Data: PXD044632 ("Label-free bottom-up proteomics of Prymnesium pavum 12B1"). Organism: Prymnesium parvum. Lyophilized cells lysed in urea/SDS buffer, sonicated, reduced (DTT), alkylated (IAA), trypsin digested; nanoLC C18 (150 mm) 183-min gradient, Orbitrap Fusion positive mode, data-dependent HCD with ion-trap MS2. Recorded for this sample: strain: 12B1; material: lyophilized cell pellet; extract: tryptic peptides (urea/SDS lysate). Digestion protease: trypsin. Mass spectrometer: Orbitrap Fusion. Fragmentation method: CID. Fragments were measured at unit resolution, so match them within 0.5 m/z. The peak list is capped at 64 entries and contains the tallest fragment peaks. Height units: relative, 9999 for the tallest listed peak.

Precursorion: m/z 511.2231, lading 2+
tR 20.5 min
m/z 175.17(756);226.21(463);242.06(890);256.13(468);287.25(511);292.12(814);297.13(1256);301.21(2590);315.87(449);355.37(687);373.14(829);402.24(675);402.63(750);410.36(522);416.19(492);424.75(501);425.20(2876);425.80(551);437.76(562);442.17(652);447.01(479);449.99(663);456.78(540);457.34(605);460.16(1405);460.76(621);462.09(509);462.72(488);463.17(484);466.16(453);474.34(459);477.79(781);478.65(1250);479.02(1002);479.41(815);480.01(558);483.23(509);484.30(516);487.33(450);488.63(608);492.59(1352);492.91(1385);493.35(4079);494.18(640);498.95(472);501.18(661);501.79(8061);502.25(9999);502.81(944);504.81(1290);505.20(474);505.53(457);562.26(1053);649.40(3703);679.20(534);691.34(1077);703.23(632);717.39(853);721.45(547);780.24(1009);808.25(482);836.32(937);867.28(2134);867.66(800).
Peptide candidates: {"GPSMSC[+57.0215]TPGK": "99%"}
Modified residues: carbamidomethylation on C6 | Chemical formula: C40H68N12O15S2 | Intensity explained: 38% | Bonds covered: 6 of 9 | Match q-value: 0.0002 | Protein match: Lysine 2,3-aminomutase (AB1Y20_007587, A0AB34IVN3) | Location: 426-435 | Taxon: Prymnesium parvum | Order taken from the database: G1-P2, P8-K10
Explained peaks: 502.25 p-H2O^2; 649.40 y6; 425.20 y8-H2O^2; 301.21 y3; 867.28 y8; 460.16 b5; 562.26 y5; 780.24 y7; 242.06 b3; 373.14 b4; 402.24 y4; 442.17 b5-H2O; 703.23 b7-H2O